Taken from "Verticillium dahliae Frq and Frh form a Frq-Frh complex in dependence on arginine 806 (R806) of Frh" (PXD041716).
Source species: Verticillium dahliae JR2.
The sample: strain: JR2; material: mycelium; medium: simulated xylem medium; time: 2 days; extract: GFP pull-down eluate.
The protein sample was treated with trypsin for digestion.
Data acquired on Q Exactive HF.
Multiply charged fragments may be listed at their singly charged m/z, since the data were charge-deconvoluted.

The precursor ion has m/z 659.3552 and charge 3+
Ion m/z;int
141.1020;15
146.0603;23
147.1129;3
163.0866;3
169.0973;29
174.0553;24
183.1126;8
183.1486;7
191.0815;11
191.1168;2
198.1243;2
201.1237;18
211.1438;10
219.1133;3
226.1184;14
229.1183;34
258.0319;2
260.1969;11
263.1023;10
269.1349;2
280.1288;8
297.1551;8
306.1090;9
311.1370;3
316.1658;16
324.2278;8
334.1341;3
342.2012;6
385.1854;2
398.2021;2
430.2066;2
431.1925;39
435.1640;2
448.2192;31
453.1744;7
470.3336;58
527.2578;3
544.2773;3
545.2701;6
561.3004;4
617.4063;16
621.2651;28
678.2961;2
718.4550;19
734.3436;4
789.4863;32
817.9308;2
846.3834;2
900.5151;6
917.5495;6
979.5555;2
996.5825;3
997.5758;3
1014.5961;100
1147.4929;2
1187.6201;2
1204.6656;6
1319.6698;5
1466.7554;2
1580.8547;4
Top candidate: LDIPAFDW[+3.9949]PQATFPLLK (prob. 90%)
Mods: oxidation to kynurenine on W8 | Formula: C96H142N20O25 | Precursor mass error: -0.9 ppm | Bond coverage: 12 of 16 | Residues whose order the peaks leave open: L1-D2, P4-A5, F6-D7, P14-L15
Fragment annotation: 147.1129 is y1+, 260.1969 is y2+, 470.3336 is y4+, 617.4063 is y5+, 718.4550 is y6+, 789.4863 is y7+, 917.5495 is y8+, 1014.5961 is y9+, 1204.6656 is y10+, 1466.7554 is y12+, 817.9308 is y14++, 229.1183 is b2+, 342.2012 is b3+, 900.5151 is y8-NH3+, 996.5825 is y9-H2O+, 997.5758 is y9-NH3+, 201.1237 is a2+, 141.1020 is internal PA-CO, 169.0973 is internal PA, 183.1486 is internal IP-CO, 191.1168 is internal AF-CO, 198.1243 is internal PQ-CO, 211.1438 is internal IP, 219.1133 is internal AF, 226.1184 is internal PQ, 263.1023 is internal FD, 297.1551 is internal PQA, 306.1090 is internal DW[+3.9949], 316.1658 is internal PAF, 324.2278 is internal PLL, 398.2021 is internal PQAT, 431.1925 is internal PAFD, 448.2192 is internal QATF, 453.1744 is internal FDW[+3.9949], 545.2701 is internal PQATF, 621.2651 is internal PAFDW[+3.9949]